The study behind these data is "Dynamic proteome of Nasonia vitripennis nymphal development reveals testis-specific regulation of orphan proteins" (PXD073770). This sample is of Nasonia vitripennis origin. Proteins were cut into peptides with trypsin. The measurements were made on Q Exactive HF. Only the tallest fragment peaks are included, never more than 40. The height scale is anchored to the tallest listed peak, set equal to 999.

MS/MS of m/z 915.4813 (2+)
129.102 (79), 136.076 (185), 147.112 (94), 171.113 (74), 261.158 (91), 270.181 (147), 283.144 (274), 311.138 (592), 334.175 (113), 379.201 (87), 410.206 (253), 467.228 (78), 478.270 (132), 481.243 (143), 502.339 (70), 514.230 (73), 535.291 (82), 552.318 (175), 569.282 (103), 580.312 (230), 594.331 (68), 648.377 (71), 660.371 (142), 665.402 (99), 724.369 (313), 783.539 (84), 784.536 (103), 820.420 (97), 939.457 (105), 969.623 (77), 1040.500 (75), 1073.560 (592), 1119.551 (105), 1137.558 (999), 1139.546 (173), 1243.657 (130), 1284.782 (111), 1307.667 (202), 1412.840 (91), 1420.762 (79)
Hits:
- YFVLGLPTGGTPLGM[Oxidation]YK (99%)
Mods: oxidation on M15; Molecular formula: C87H132N18O23S; Theoretical neutral mass: 1828.9433 Da; Backbone bonds with an ion: 10 of 16; Species: Nasonia vitripennis; Neutral mass: 1828.948 Da
Matched peaks:
- y1-H2O, 129.102
- imm(Y), 136.076
- y1, 147.112
- internal LG, 171.113
- internal VLG, 270.181
- a2, 283.144
- b2, 311.138
- b3, 410.206
- y4, 514.230
- a5, 552.318
- y11 2+, 569.282
- b5, 580.312
- y6-CH4SO, 660.371
- y6, 724.369
- y9, 939.457
- y10, 1040.500
- y11-CH4SO, 1073.560
- y11-H2O, 1119.551
- y11, 1137.558
- y13-CH4SO, 1243.657
- y13, 1307.667